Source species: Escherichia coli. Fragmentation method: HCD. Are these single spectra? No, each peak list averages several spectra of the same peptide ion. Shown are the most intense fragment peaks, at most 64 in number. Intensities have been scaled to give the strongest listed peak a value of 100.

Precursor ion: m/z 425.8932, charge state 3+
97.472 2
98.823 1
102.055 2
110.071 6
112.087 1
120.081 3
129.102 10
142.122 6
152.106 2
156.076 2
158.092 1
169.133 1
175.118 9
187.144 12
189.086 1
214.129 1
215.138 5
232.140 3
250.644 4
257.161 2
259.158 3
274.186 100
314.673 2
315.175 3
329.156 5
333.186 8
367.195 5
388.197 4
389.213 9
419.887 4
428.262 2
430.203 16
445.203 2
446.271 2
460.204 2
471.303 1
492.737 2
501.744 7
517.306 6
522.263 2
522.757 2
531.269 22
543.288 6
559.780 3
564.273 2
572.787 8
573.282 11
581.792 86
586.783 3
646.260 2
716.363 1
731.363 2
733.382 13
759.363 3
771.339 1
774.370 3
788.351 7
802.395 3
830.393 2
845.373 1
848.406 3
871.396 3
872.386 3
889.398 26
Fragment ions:
  175.12 y1
  274.19 y2
  389.21 y3
  517.31 y4
  259.16 y4 2+
  733.38 y6
  367.20 y6 2+
  848.41 y7
  531.27 y9 2+
  581.79 y10 2+
  388.20 y10 3+
  215.14 b2
  428.26 b4
  543.29 b5
  759.36 b7
  501.74 b9 2+
  158.09 y1-NH3
  257.16 y2-NH3
  250.64 y4-NH3 2+
  314.67 y5-H2O 2+
  830.39 y7-H2O
  522.26 y9-H2O 2+
  522.76 y9-NH3 2+
  572.79 y10-H2O 2+
  573.28 y10-NH3 2+
  492.74 b9-H2O 2+
  187.14 a2
  731.36 a7
  419.89 precursor-H2O 3+
  214.13 int(GR)
  315.18 int(TGR)
  329.16 int(GRN(+0.98))
  430.20 int(TGRN(+0.98))
  460.20 int(N(+0.98)SEK)
  102.06 immonium E
  112.09 immonium R-NH3
Putative peptide: ITGRN(+0.98)SEKDVR - 0.99